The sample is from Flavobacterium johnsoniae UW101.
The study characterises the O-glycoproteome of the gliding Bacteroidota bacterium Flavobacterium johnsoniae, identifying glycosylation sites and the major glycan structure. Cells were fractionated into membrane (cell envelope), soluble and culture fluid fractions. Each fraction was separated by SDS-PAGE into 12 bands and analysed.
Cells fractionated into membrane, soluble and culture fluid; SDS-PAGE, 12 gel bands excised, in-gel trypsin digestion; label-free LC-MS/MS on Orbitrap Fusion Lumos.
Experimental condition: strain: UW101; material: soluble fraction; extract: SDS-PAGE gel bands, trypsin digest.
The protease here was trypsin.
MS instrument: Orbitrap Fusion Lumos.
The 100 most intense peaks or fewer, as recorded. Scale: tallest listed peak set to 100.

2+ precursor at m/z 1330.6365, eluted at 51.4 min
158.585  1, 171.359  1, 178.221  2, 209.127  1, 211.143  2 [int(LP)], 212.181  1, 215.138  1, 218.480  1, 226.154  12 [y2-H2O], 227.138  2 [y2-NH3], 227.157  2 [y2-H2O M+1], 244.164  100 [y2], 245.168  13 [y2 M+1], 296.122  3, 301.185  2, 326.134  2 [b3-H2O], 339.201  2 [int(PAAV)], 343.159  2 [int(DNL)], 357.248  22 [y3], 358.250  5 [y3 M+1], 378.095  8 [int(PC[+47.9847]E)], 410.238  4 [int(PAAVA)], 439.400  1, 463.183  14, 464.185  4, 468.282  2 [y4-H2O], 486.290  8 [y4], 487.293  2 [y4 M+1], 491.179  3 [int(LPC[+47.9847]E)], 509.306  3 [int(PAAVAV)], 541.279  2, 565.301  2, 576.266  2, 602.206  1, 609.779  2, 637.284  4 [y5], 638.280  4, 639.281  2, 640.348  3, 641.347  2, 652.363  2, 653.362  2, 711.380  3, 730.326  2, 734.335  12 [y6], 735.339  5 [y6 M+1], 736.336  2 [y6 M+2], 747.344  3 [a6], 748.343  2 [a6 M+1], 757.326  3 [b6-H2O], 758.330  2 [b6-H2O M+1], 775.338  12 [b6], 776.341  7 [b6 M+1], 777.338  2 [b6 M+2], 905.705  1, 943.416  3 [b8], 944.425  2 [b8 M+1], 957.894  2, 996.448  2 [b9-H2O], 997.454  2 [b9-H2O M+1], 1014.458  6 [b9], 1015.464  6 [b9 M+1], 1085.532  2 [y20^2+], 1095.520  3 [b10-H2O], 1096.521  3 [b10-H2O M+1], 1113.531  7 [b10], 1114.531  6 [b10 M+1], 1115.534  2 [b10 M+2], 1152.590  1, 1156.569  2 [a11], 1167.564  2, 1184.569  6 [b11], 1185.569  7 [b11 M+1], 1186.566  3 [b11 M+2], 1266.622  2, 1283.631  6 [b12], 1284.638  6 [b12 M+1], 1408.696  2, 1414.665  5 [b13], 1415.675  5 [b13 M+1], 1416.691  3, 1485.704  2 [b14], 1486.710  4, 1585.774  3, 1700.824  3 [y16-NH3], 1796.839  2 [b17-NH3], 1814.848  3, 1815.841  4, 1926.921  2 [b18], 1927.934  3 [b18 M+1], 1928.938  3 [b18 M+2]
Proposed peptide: EVDFFHPAAVAVMAVDNLPC[+47.9847]EIPK
Probability correct: 0.90
Elemental formula: C119H182N28O37S2
Calculated monoisotopic mass: 2659.2662 Da
Precursor error: -2.9 ppm
Bond coverage: 14 of 23
Neutral mass: 2659.258 Da
Residues the ladder does not order: E1-F4, F5-H6, P7-A8, V15-L18, P23-K24